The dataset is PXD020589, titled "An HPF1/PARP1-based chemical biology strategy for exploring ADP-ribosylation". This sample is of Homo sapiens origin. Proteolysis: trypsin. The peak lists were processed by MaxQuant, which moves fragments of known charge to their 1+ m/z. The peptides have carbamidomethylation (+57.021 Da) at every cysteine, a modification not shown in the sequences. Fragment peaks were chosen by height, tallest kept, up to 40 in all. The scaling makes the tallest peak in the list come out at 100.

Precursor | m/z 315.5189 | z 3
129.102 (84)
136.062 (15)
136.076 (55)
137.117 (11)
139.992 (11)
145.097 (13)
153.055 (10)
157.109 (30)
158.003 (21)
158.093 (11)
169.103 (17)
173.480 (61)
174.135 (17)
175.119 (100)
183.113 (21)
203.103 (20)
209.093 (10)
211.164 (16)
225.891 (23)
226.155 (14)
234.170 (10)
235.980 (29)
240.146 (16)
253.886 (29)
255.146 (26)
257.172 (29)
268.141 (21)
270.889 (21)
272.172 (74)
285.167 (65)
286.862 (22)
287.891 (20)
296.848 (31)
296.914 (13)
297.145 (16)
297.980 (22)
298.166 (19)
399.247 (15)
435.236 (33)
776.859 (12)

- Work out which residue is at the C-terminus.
  Arginine (R)

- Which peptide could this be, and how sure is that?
  1. RQPKYPR 95%

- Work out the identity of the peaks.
  175.119 y_1, 272.172 y_2, 435.236 y_3, 285.167 b_2, 157.109 y_1-H2O, 158.093 y_1-NH3, 255.146 y_2-NH3, 268.141 b_2-NH3, 257.172 a_2, 136.076 imm Y

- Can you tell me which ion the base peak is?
  At m/z 175.119: y_1, corresponding to the last residue (R), charge 1+.